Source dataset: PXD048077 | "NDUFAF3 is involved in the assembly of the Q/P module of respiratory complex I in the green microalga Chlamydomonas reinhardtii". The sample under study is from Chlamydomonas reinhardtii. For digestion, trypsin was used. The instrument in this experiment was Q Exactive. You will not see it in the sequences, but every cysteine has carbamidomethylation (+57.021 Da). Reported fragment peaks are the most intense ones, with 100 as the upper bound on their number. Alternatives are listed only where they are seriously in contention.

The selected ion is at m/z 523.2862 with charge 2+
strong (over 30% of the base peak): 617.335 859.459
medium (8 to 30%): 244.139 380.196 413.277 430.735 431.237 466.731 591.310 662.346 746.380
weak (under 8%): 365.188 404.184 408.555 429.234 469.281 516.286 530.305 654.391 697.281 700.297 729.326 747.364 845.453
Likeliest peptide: SVLESVGAQR (confidence 99%)
Explained intensity: 63%
Species: Chlamydomonas reinhardtii
Assigned peaks: b4 429.234; y4 431.237; y5 530.305; y6 617.335; y7 746.380; y8 859.459